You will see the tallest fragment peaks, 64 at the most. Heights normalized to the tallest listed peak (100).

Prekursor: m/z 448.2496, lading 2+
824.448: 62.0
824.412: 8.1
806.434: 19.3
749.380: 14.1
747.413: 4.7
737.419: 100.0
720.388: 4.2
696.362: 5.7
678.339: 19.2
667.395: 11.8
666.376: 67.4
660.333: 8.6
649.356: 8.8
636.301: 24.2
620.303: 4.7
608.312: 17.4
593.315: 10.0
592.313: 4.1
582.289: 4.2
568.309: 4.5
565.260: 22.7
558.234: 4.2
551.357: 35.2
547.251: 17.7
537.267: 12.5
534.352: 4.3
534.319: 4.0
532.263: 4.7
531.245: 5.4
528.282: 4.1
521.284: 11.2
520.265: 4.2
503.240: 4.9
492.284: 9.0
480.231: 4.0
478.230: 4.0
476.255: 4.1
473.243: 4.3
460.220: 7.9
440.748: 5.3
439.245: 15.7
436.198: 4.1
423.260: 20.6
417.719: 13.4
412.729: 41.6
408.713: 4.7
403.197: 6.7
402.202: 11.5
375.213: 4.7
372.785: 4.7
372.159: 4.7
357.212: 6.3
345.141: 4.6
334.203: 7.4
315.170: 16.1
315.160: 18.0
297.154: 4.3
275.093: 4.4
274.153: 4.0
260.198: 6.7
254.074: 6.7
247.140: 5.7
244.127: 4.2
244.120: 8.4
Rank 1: ASADKYIK
Probability: 99%
Modifications: none
Calculated mass: 894.4811 Da
Share of listed intensity explained: 56%
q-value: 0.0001
Observed mass: 894.485 Da
Residues the ladder does not order: none
Assigned peaks:
260.198  y2
423.260  y3
551.357  y4
666.376  y5
737.419  y6
824.448  y7
412.729  y7^2
345.141  b4
473.243  b5
636.301  b6
749.380  b7
534.319  y4-NH3
649.356  y5-NH3
720.388  y6-NH3
806.434  y7-H2O
439.245  prec-H2O^2
244.127  int(DK)
402.202  int(SADK)
478.230  int(ADKY)

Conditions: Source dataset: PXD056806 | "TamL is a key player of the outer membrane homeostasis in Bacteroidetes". The sample analysed here came from Flavobacterium johnsoniae. The sample: medium: CYE medium. The protease used was trypsin. Data were collected on timsTOF Pro.